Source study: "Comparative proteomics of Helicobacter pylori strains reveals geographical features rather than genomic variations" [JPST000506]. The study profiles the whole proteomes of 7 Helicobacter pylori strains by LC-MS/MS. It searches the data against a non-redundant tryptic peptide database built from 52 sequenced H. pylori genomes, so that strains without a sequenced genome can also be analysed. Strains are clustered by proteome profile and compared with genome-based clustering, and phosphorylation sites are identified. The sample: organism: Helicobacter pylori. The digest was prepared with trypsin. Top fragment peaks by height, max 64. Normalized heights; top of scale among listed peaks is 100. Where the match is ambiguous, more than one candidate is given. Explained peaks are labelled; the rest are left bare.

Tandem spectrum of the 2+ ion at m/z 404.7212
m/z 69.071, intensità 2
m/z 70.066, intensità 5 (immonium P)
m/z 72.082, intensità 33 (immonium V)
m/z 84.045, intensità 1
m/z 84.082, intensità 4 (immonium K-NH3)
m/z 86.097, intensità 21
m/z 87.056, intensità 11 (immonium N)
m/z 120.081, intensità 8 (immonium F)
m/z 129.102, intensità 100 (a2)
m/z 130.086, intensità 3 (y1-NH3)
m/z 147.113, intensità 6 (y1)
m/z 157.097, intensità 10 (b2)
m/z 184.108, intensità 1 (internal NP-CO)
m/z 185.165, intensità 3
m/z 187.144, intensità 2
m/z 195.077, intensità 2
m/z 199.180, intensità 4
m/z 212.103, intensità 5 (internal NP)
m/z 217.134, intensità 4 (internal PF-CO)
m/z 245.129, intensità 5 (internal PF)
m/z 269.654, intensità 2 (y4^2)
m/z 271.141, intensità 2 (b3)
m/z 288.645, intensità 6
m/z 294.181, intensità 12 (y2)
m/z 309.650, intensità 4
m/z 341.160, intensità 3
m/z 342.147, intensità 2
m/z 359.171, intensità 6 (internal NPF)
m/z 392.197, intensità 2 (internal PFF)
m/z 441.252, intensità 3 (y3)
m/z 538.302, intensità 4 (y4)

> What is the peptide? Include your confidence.
GVNPFFK
Match confidence: near certain
Close rivals: none in contention

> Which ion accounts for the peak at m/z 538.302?
That's y4 at m/z 538.302, in other words the last 4 residues (PFFK), charge 1+.

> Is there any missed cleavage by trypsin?
No.